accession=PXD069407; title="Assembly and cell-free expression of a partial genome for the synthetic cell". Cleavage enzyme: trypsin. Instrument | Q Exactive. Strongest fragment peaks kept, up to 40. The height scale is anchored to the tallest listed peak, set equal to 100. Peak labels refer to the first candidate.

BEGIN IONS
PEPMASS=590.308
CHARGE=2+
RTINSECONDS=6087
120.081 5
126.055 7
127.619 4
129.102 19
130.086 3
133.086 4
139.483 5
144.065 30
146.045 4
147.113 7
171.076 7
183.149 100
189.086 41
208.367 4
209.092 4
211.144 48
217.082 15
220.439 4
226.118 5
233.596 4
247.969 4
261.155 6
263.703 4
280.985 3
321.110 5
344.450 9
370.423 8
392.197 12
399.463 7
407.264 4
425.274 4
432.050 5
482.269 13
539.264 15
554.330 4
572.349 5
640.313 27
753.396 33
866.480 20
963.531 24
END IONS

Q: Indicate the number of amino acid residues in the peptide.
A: Residues: 10.

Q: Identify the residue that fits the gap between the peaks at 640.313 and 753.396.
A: Spacing 113.083 -> leucine or isoleucine (L/I), residue mass 113.084.

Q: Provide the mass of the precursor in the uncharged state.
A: The value is 1178.601 Da, the product of (m/z − 1.00728) and 2.

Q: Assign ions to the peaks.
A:
* 147.113 = y1
* 261.155 = y2
* 392.197 = y3
* 539.264 = y4
* 640.313 = y5
* 753.396 = y6
* 866.480 = y7
* 963.531 = y8
* 482.269 = y8++
* 217.082 = b2
* 129.102 = y1-H2O
* 130.086 = y1-NH3
* 189.086 = a2
* 183.149 = int. PI-CO
* 211.144 = int. PI
* 425.274 = int. TPIL
* 120.081 = F immonium

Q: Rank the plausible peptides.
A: DTPILTFMNK
Confidence in the match: high

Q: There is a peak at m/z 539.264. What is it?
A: The peak at m/z 539.264 is y4: the last 4 residues (FMNK), charge 1+.

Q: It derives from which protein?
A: Peptide chain release factor 3 (prfC, P0A7I6, Escherichia coli), residues 134 to 143.

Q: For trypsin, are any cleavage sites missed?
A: Missed cleavages: none.